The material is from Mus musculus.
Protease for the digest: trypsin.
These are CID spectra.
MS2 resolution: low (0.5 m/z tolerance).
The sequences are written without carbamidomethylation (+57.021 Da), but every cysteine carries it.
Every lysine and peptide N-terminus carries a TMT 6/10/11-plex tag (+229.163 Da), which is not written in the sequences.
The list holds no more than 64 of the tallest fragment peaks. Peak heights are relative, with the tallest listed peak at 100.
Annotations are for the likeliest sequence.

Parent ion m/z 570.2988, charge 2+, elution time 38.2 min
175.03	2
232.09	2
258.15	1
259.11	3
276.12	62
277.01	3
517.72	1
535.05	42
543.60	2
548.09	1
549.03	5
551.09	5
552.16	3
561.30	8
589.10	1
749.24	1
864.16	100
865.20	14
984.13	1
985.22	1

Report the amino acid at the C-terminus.
Residue: arginine (R).

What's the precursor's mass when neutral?
Multiplying (m/z − 1.00728) by 2 gives a neutral mass of 1138.583 Da.

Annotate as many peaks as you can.
175.03 = y1 +R; 276.12 = y2 +T; 551.09 = b3 +SSF; 749.24 = b5 +PT; 864.16 = b6 +D; 259.11 = y2-NH3; 561.30 = precursor-H2O++; 865.20 = b6 13C

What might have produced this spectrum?
- SSFPTDTR (prob. 98%)